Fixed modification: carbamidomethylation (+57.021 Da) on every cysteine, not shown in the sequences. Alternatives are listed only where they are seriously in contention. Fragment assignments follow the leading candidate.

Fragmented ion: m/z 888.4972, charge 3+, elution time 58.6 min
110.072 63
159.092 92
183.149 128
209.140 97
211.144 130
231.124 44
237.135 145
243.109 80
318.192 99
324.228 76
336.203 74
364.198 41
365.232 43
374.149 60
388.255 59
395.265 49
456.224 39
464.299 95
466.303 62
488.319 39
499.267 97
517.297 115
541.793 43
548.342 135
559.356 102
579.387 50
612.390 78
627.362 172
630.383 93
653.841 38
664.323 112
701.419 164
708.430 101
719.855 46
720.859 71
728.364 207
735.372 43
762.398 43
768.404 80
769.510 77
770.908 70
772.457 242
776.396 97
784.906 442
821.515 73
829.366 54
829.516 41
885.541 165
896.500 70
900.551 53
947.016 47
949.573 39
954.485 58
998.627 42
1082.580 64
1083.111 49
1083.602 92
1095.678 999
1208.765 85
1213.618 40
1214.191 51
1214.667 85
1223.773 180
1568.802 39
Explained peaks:
m/z 1095.678: y10
m/z 784.906: b13^2
m/z 772.457: y7
m/z 728.364: b12^2
m/z 627.362: b5
m/z 885.541: y8
m/z 701.419: y6
m/z 237.135: HV internal
m/z 548.342: y10^2
m/z 211.144: LP internal
m/z 183.149: LP-CO internal
m/z 517.297: y4
m/z 209.140: HV-CO internal
m/z 499.267: HVVY internal
m/z 776.396: b13-NH3^2
m/z 464.299: b4
m/z 630.383: y5
m/z 159.092: imm W
m/z 1208.765: y11
m/z 243.109: NQ internal
m/z 324.228: LPL internal
m/z 336.203: HVV internal
m/z 896.500: b8
m/z 1082.580: b9
m/z 110.072: imm H
m/z 466.303: PLLAA internal
m/z 374.149: MNQ internal
m/z 388.255: y3
m/z 579.387: PLLAAI internal
m/z 395.265: PLLA internal
m/z 719.855: b12-NH3^2
m/z 365.232: b3
m/z 541.793: b9^2
m/z 998.627: y9
m/z 1213.618: b10
m/z 1568.802: b13
m/z 456.224: PTAW internal
Plausible peptides:
  KHVVYPTAWMNQLPLLAAIEIQK - 99%
PTMs: none | Monoisotopic mass: 2662.4669 Da | Mass error: +1.1 ppm | Bonds covered: 15 of 22 | Measured neutral mass: 2662.470 Da

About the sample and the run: Organism: Homo sapiens. Fragmentation mode: HCD.